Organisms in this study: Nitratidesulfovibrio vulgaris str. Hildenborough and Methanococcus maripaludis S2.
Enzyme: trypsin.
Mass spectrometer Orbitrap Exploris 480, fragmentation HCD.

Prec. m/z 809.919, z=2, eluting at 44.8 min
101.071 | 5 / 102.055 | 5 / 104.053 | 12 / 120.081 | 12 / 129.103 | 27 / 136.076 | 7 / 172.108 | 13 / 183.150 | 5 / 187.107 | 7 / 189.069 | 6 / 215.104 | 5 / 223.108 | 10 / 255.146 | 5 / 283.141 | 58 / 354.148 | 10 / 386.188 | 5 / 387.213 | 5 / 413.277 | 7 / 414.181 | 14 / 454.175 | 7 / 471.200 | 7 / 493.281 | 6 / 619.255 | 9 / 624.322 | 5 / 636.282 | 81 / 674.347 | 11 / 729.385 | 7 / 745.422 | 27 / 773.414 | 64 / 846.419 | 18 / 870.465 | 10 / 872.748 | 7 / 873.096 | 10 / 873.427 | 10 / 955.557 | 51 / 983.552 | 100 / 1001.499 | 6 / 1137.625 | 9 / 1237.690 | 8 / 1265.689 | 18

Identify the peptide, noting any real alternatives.
1. RVMWTVPLPGQMGF (prob. 99%)

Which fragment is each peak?
* 223.108 = y2
* 354.148 = y3
* 636.282 = y6
* 846.419 = y8
* 674.347 = b5
* 773.414 = b6
* 870.465 = b7
* 983.552 = b8
* 1137.625 = b10
* 1265.689 = b11
* 619.255 = y6-17
* 745.422 = a6
* 955.557 = a8
* 1237.690 = a11
* 189.069 = internal MG
* 283.141 = internal PGQ
* 414.181 = internal PGQM
* 471.200 = internal PGQMG
* 493.281 = internal PLPGQ
* 624.322 = internal PLPGQM
* 101.071 = immonium Q
* 104.053 = immonium M
* 120.081 = immonium F

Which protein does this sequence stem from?
Large ribosomal subunit protein uL3 (rpl3, Q6LX10, Methanococcus maripaludis), residues 241 to 254.

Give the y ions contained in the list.
y2, y3, y6 and y8.

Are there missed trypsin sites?
Yes: after R1 (1 in all).

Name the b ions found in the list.
b5, b6, b7, b8, b10 and b11.